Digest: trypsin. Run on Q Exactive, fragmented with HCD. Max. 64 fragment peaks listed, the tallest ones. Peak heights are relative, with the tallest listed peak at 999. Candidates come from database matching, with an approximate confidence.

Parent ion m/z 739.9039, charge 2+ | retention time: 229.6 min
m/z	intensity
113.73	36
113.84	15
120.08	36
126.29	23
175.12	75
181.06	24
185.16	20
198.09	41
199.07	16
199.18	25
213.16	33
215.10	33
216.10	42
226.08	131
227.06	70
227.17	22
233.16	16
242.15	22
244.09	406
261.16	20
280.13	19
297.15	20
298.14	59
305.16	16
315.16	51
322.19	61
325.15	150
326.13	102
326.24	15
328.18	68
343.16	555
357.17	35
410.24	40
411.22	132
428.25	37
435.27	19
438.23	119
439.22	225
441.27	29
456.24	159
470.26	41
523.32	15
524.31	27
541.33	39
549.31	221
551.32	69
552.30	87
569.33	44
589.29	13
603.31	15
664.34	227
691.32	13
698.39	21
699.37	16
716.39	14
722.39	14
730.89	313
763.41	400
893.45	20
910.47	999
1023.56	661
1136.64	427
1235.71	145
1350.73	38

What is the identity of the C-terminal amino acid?
That is arginine (R).

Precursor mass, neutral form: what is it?
1477.793 Da, which is the difference m/z − 1.00728 multiplied by 2.

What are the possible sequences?
QDVLLFVDNIFR
Posterior probability: 0.99

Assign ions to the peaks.
120.08 imm F, 175.12 y1, 185.16 int. VL-CO, 199.18 int. LL-CO, 213.16 int. VL, 215.10 int. DV, 216.10 a2, 226.08 b2-H2O, 227.06 b2-NH3, 227.17 int. LL, 233.16 int. LF-CO, 244.09 b2, 261.16 int. LF, 305.16 y2-NH3, 315.16 a3, 322.19 y2, 325.15 b3-H2O, 326.13 b3-NH3, 326.24 int. VLL, 328.18 int. DVL, 343.16 b3, 428.25 a4, 435.27 y3, 438.23 b4-H2O, 439.22 b4-NH3, 441.27 int. DVLL, 456.24 b4, 541.33 a5, 549.31 y4, 551.32 b5-H2O, 552.30 b5-NH3, 569.33 b5, 664.34 y5, 698.39 b6-H2O, 699.37 b6-NH3, 716.39 b6, 730.89 precursor-H2O++, 763.41 y6, 893.45 y7-NH3, 910.47 y7, 1023.56 y8, 1136.64 y9, 1235.71 y10, 1350.73 y11

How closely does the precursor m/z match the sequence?
By calculation the m/z is 739.9037, which means an error of +0.2 ppm.

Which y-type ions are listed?
y1, y2, y3, y4, y5, y6, y7, y8, y9, y10 and y11.

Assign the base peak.
m/z 910.47 is assigned as y7, that is, the last 7 residues (FVDNIFR), charge 1+.